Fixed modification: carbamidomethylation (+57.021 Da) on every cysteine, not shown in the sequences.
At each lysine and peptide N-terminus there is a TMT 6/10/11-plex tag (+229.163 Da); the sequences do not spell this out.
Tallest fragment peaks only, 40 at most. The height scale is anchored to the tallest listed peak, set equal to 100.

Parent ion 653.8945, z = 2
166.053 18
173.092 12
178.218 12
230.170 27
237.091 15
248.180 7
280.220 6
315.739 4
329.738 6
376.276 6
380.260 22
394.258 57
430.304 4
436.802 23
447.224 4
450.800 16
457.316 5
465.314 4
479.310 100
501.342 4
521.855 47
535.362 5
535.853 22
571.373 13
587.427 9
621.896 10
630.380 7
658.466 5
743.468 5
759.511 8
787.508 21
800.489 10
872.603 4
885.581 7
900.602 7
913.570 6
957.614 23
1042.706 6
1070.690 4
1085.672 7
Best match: KAEIGIAM[Oxidation]
Probability: 0.99
Could also be: -
Formula: C52[13C]8H105N11[15N]2O16S; Precursor mass error: +1.0 ppm; Matched intensity: 53%; Bond coverage: 7 of 7; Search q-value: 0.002; Measured neutral mass: 1305.774 Da; Cleavage: one end was not made by the enzyme; Order not shown by the fragments: none
Fragment assignments: y1 at 166.053, y2 at 237.091, b1 at 587.427, b2 at 658.466, b3 at 787.508, b4(2+) at 450.800, b5 at 957.614, b5(2+) at 479.310, b6 at 1070.690, b6(2+) at 535.853, b7(2+) at 571.373, y2-CH4SO at 173.092, a3 at 759.511, a6 at 1042.706, precursor-CH4SO(2+) at 621.896, whole tag at 230.170

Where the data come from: In terms of species, the sample is from Mus musculus. Sample details: run type: fraction series; material: soleus muscle. Protease: trypsin. The instrument was LTQ Orbitrap Elite, and the fragmentation method was HCD.